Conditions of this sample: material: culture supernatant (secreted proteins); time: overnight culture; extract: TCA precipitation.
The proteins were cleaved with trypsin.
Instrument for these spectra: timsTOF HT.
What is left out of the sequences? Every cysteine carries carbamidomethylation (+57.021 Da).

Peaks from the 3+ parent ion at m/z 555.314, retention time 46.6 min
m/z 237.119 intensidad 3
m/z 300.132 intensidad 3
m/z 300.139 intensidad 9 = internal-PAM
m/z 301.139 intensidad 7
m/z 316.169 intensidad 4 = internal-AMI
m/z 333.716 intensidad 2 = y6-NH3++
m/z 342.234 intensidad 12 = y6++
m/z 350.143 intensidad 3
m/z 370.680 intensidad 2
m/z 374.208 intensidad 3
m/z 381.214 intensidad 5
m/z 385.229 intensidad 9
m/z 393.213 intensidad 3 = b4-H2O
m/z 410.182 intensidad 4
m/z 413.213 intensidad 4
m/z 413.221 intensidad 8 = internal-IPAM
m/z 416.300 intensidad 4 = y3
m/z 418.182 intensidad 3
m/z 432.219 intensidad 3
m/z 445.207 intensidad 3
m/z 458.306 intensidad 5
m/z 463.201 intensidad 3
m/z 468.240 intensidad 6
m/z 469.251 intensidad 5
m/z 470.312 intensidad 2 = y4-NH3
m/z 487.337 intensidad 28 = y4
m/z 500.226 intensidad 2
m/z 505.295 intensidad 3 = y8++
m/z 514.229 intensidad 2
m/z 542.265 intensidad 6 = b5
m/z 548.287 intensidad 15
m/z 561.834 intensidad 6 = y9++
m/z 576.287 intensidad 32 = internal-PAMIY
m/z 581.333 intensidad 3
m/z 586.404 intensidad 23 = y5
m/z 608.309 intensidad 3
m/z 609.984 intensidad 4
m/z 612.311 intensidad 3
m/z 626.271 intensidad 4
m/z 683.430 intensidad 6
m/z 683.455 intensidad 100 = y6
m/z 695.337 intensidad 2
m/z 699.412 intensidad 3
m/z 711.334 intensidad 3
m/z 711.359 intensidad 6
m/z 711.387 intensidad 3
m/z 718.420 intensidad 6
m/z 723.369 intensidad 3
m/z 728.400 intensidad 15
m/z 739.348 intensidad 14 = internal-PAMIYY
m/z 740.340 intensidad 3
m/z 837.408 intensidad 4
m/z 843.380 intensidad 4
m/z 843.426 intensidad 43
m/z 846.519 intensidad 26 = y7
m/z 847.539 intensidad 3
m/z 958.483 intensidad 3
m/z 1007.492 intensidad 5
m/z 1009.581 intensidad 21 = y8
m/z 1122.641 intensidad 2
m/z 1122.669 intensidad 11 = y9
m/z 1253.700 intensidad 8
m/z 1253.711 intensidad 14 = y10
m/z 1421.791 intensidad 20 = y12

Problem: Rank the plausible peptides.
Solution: EIPAMIYYPVALRK, probability 99%